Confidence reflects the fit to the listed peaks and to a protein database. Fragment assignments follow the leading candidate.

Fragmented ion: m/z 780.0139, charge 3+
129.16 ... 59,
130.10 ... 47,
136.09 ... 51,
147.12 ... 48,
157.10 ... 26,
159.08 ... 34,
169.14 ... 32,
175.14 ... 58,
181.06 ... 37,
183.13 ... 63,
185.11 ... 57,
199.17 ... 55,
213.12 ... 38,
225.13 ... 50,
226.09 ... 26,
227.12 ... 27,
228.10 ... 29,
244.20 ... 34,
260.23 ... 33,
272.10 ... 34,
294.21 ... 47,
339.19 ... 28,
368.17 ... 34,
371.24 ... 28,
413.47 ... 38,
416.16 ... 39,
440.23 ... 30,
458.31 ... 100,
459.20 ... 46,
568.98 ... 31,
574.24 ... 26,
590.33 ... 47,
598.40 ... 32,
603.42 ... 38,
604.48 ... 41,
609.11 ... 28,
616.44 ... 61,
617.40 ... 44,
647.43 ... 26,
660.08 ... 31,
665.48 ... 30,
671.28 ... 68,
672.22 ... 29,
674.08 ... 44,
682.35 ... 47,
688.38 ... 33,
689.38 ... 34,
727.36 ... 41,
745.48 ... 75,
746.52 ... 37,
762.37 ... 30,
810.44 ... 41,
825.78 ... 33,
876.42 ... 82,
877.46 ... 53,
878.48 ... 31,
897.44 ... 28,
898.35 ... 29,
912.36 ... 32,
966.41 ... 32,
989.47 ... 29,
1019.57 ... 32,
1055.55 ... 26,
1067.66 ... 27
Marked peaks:
458.31  y_4
876.42  y_8
745.48  y_7
616.44  y_6
129.16  y_1-H2O
877.46  y_8 isotope
147.12  y_1
682.35  b_6
810.44  b_7
746.52  y_7 isotope
260.23  y_2
966.41  b_9-H2O
228.10  b_2
897.44  b_8 or y_16^2
Candidates:
1) LNDSDHQSSTS(ph)PLMEGTPTIK [medium]
2) LNDSDHQSST(ph)SPLMEGTPTIK [very low]
3) LNDSDHQSS(ph)TSPLMEGTPTIK [very low]
The site of the modification is ambiguous.
Source protein: Vam6/Vps39-like protein (Vps39, Q8R5L3) | Location: 431-451 | Organism: Mus musculus | Neutral mass: 2337.020 Da

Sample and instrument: The biological source of the sample is Mus musculus. The instrument in this experiment was Orbitrap Fusion Lumos. Fragment m/z values are accurate only to about 0.5.